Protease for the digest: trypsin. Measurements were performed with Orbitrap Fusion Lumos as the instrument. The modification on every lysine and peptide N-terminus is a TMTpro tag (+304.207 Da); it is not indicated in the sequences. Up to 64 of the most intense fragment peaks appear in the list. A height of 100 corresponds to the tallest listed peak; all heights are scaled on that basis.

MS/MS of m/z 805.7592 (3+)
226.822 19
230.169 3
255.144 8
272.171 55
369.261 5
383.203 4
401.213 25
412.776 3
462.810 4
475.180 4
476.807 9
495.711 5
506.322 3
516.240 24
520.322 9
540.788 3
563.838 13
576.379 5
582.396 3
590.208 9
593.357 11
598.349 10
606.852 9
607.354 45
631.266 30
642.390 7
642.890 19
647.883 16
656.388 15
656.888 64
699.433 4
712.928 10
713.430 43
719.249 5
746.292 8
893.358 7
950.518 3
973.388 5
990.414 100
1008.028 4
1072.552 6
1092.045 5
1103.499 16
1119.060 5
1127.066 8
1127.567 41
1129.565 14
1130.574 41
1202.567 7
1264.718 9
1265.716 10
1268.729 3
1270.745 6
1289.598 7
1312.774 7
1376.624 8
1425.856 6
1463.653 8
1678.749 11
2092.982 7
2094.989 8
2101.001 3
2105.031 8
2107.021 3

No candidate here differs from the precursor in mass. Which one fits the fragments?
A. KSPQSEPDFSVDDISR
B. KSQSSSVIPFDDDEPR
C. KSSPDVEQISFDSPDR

Answer: B, KSQSSSVIPFDDDEPR. Matched b and y ions stand at 4 for A, 27 for B and 3 for C.

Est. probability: 0.99
Annotated peaks: y2-NH3 (255.14) | y2 (272.17) | b1++ (369.26) | y3-H2O (383.20) | y3 (401.21) | b2++ (412.78) | internal PFDD (475.18) | b3++ (476.81) | y8++ (495.71) | y4 (516.24) | b4++ (520.32) | b5++ (563.84) | internal PFDDD (590.21) | b6-H2O++ (598.35) | b6++ (607.35) | y5 (631.27) | b7-H2O++ (647.88) | b7++ (656.89) | b8++ (713.43) | internal PFDDDE (719.25) | y6 (746.29) | y7 (893.36) | b12++ (950.52) | y8-NH3 (973.39) | y8 (990.41) | b13++ (1008.03) | b14++ (1072.55) | y9 (1103.50) | y10 (1202.57) | y11 (1289.60) | b7 (1312.77) | y12 (1376.62) | b8 (1425.86) | y13 (1463.65) | y15 (1678.75)